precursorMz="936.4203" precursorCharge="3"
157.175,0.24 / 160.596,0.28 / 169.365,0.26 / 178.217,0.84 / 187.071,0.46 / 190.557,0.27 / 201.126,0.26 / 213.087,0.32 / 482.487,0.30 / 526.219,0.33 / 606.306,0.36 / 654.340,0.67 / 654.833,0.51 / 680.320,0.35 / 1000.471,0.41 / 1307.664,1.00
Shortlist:
1. [Gln->pyro-Glu]-QDLGEEETEETQQPPLGGEEPTWPK (60%)
Neutral mass: 2806.239 Da
Matched peaks:
- 1307.664: y12
- 654.340: y12²⁺
- 1000.471: y9
- 526.219: b5

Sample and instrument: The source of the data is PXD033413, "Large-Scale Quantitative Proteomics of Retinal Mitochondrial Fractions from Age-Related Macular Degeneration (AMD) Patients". The sample was prepared from Homo sapiens. The sample: material: retinal pigment epithelium, organelle-enriched fraction; clinical group: no AMD (Minnesota Grading System stage 1). Cleavage enzyme: trypsin. The measurements were made on Orbitrap Fusion Lumos.